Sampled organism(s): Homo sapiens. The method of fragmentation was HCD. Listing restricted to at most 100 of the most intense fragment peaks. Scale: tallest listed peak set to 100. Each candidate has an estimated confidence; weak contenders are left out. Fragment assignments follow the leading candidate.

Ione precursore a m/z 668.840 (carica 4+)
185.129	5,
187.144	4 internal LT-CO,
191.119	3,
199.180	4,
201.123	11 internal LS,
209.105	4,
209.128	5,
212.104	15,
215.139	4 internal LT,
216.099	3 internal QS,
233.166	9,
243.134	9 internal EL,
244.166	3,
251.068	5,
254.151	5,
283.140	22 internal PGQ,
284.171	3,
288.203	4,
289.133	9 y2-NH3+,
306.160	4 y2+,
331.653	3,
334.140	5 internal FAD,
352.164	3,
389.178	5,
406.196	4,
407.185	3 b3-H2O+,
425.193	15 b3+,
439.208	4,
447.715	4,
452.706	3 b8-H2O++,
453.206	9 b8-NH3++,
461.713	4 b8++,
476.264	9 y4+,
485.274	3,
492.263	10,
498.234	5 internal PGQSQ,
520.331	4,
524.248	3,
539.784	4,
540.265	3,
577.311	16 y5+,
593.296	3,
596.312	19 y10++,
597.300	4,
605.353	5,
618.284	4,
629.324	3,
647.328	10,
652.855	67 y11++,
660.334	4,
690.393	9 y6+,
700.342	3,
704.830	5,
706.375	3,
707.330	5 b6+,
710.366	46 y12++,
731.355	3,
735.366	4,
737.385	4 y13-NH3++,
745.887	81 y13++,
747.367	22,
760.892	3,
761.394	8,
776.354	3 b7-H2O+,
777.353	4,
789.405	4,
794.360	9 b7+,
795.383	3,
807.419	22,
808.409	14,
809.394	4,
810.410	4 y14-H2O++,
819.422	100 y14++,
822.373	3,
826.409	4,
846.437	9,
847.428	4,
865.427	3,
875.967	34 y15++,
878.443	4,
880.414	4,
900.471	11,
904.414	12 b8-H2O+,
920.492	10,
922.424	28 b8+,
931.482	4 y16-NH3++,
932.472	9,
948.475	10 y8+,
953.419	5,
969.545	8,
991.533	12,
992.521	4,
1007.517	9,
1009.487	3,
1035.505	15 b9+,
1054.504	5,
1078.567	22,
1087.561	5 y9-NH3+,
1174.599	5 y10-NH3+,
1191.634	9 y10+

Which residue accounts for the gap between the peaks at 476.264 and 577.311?
It works out to 101.047, which fits threonine (T) (residue mass 101.048).

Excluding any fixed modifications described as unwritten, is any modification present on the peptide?
No, none.

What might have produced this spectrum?
1. WTHPGQSQLFADLSREELTAVMR - 99%

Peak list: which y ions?
y2, y4, y5, y6, y8, y10, y11, y12, y13, y14 and y15.